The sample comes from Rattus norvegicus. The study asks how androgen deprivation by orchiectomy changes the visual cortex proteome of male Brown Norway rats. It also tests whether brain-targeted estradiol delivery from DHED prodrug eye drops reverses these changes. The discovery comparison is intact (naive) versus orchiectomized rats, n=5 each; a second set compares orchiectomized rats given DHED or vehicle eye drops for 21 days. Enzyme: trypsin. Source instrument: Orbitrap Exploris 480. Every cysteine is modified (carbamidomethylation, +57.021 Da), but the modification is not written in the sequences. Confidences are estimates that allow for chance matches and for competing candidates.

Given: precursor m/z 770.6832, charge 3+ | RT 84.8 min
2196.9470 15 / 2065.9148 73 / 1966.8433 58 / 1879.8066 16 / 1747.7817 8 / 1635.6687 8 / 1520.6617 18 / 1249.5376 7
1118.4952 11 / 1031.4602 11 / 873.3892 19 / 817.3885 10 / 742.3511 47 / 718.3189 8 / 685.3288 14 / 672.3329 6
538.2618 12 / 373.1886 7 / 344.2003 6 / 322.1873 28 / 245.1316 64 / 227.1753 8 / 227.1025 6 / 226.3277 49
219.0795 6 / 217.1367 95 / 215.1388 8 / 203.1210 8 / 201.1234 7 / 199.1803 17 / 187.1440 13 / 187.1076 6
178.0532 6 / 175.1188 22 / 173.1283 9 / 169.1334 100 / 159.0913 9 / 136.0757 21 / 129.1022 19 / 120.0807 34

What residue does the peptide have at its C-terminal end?
Arginine, symbol R.

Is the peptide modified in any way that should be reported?
No modification to report.

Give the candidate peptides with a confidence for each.
LMVSMLDRDMSGTMGFSEFR
Confidence: 99%
Close rivals: none

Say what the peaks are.
Imm-F = 120.0807, y(1) = 175.1188, internal VS = 187.1076, a(2) = 217.1367, internal SM = 219.0795, b(2) = 245.1316, y(2) = 322.1873, b(3) = 344.2003, y(4) = 538.2618, y(5) = 685.3288, y(6) = 742.3511, y(7) = 873.3892, y(9) = 1031.4602, y(10) = 1118.4952, y(11) = 1249.5376, y(13) = 1520.6617, y(16) = 1879.8066, y(17) = 1966.8433, y(18) = 2065.9148, y(19) = 2196.9470

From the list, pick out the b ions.
b2 and b3.

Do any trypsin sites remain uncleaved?
1, after R8.

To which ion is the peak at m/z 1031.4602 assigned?
m/z 1031.4602 is assigned as y(9), that is, the last 9 residues (GTMGFSEFR), charge 1+.